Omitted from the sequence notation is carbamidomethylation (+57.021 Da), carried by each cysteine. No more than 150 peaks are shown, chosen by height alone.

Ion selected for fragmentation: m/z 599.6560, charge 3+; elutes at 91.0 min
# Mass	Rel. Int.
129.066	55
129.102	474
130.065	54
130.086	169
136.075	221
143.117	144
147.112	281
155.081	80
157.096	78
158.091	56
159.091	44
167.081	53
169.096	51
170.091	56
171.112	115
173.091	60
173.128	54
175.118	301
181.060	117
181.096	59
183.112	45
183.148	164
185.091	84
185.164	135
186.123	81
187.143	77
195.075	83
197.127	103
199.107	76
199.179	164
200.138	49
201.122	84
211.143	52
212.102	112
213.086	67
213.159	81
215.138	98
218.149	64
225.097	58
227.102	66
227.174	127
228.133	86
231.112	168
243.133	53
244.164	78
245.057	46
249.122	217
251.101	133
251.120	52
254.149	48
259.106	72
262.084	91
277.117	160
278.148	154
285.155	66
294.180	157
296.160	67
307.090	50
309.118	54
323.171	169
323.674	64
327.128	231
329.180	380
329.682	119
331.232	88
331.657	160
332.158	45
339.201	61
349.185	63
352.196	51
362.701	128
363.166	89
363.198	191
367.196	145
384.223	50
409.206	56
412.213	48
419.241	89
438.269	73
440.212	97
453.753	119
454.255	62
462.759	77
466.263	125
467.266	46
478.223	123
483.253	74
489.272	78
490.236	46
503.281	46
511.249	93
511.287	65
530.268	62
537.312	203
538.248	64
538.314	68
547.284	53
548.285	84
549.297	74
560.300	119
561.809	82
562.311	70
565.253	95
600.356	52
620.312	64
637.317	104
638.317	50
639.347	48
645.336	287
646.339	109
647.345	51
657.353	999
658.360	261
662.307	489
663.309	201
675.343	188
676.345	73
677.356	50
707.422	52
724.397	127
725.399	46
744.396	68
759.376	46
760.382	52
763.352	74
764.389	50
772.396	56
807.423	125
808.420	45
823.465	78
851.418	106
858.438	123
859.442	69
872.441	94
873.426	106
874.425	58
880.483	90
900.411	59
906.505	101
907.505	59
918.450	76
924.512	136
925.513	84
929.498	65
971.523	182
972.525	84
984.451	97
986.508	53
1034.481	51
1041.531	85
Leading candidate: VGINYQPPTAVPGGDLAK
Est. probability: 0.90
Close rivals: VGINYQPTPAVPGGDLAK (prob. 0.05)
The peaks leave doubt about the order of one residue pair.
PTMs: none
Elemental formula: C81H129N21O25
Source protein: Tubulin alpha chain (tuba5, A0A671U7Z7)
Protein's organism: Sparus aurata
Order not shown by the fragments: V1-G2, P8-A10, G14-D15
Fragment assignments for the first candidate:
y7: 657.353
a2: 129.102
y7(2+): 329.180
y1: 147.112
y7 M+1: 658.360
PGGD internal: 327.128
Y immonium: 136.075
b6: 675.343
y1-NH3: 130.086
QPP internal: 323.171
PPT-H2O internal: 278.148
b4-NH3: 367.196
PPTAV internal: 466.263
y6: 560.300
y7(2+) M+1: 329.682
PGG internal: 212.102
PGGDL internal: 440.212
PGGDLA internal: 511.249
y3: 331.232
b10: 1041.531
y2-NH3: 201.122
y12(2+): 561.809
b2: 157.096
b6 M+1: 676.345
y12(2+) M+1: 562.311
a7: 744.396
PPT internal: 296.160
GIN internal: 285.155
y2: 218.149
b7: 772.396
b5: 547.284
a6: 647.345
y15(2+): 764.389
b4: 384.223
y2-H2O: 200.138
y7-H2O: 639.347
VPG internal: 254.149
y5: 503.281
PPTAV internal M+1: 467.266
Further peaks fit a co-eluting peptide: SCEALSSVLSSQSSSLR/3 at m/z 599.96, with y1 175.118, y5 549.297, y6 677.356, y8 851.418, b10 1034.481

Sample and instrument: Organism of origin: Sparus aurata. The sample: material: skin mucus; treatment: hypoxia. Cleaved with trypsin. Spectra were acquired on Q Exactive.